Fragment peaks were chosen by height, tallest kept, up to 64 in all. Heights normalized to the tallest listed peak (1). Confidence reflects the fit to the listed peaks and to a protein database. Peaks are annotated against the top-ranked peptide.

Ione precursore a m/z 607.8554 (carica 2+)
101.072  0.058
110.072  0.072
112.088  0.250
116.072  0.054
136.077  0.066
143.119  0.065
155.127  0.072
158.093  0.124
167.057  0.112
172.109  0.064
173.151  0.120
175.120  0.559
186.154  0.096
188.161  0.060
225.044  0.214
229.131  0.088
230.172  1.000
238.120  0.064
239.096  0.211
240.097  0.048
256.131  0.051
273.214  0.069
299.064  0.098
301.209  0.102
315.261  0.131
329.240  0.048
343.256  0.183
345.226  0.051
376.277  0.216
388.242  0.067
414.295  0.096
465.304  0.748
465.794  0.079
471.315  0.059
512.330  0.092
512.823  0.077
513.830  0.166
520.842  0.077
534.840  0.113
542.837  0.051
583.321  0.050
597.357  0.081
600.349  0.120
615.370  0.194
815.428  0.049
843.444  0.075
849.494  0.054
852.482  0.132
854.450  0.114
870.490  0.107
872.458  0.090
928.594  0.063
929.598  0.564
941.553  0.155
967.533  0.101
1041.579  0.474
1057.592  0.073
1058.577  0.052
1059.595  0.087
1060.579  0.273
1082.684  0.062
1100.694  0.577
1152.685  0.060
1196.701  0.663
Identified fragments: no assignments
Rank 1: unassigned

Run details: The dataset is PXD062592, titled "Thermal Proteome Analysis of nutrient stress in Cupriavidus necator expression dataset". Biological source: Cupriavidus necator H16. Proteolysis: trypsin. These spectra were measured on Q Exactive. The peak lists were processed by MaxQuant, which moves fragments of known charge to their 1+ m/z.